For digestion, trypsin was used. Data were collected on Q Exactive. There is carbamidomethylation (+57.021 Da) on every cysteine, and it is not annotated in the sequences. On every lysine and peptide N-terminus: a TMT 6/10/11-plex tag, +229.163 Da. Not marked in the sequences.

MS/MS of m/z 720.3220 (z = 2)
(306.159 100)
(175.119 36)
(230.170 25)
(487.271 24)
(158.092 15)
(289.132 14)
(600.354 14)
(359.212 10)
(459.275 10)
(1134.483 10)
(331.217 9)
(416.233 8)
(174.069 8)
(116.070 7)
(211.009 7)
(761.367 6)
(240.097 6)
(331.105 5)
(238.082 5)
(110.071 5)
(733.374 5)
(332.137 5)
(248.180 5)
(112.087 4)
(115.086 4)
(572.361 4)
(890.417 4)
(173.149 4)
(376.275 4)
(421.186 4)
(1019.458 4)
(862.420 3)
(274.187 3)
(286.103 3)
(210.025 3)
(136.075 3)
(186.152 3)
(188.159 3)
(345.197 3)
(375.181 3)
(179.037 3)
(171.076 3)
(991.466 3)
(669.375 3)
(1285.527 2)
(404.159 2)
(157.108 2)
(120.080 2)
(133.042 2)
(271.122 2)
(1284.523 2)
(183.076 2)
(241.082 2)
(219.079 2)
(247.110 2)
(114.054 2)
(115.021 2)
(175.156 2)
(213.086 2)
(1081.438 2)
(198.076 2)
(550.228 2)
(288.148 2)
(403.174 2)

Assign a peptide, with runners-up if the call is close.
CIQ[+0.9840]EEEDMR
Reliability: highly likely, 95%

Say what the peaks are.
y1 +R: 175.119
y2 +M: 306.159
y3 +D: 421.186
y4 +E: 550.228
b4: 761.367
b5 +E: 890.417
b6 +E: 1019.458
b7 +D: 1134.483
y1-H2O: 157.108
y1-NH3: 158.092
y2-H2O: 288.148
y2-NH3: 289.132
y3-H2O: 403.174
y3-NH3: 404.159
a4: 733.374
a5: 862.420
a6: 991.466
immonium R-NH3: 112.087
immonium C(cam): 133.042
tag ion: 230.170

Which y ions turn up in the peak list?
y1, y2, y3 and y4.

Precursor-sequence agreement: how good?
Error +1.6 ppm vs. calculated m/z 720.3208.

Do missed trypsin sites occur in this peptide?
Zero missed sites.